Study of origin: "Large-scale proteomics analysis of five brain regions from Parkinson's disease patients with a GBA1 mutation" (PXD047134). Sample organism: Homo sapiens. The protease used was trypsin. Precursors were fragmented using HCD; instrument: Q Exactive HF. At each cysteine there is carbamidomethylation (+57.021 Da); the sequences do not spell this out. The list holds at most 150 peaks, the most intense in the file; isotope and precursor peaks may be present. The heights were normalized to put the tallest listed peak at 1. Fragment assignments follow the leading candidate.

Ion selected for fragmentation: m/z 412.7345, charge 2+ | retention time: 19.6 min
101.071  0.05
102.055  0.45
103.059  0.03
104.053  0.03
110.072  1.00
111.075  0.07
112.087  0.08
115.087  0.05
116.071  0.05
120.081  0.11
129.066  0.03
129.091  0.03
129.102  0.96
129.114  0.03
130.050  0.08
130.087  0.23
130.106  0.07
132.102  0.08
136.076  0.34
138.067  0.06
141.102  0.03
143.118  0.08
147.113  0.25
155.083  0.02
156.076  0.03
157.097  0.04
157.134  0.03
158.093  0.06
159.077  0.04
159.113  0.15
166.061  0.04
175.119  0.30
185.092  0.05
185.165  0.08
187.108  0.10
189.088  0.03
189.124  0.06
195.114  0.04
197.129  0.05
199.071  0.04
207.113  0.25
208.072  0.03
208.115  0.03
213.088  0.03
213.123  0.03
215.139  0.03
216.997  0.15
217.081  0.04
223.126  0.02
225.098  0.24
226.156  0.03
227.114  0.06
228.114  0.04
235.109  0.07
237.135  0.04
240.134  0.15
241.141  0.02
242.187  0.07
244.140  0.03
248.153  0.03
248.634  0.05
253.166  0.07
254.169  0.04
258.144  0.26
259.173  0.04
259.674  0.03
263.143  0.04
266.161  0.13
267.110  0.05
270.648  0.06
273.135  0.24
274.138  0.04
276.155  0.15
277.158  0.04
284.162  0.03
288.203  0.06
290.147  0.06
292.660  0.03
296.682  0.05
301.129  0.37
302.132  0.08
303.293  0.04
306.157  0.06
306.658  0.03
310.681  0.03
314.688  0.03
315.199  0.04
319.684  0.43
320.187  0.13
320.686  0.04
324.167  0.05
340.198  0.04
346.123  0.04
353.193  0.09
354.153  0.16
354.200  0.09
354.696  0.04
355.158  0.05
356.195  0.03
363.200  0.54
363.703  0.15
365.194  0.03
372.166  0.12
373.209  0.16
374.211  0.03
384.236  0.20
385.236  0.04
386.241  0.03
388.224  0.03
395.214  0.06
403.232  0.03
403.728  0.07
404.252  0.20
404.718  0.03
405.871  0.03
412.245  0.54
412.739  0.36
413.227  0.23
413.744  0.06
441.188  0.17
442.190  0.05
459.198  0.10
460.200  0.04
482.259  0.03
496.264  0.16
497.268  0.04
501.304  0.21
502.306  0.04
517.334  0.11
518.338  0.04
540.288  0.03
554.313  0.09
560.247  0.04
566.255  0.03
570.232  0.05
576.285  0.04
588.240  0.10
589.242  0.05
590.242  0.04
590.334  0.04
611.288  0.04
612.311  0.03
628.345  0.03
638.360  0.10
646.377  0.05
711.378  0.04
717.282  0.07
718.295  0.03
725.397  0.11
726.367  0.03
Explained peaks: y1+ +L (132.102); y2+ +G (189.124); y3+ +S (276.155); y4+ +P (373.209); y5+ +K (501.304); y6+ +H (638.360); y6++ (319.684); y7+ +S (725.397); y7++ (363.200); b2+ +VS (187.108); b3+ +H (324.167); y3-H2O+ (258.144); y6-H2O++ (310.681); y7-H2O++ (354.200); b3-H2O+ (306.157); a2+ (159.113); parent-H2O++ (403.728); int(SHK) (353.193); immonium H (110.072); immonium H isotope (111.075); y3+ isotope (277.158); y6++ isotope (320.187); y6++ 2nd isotope (320.686); y7++ isotope (363.703); y4+ isotope (374.211); y5+ isotope (502.306)
Top candidate: VSHKPSGL [99%]
Modified residues: none
Chemical formula: C36H61N11O11
Explained intensity: 28%
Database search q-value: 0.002
Protein match: Dual specificity mitogen-activated protein kinase kinase 1 (MAP2K1, Q02750)
Protein positions: 85-92
Organism: Homo sapiens
Order not shown by the fragments: none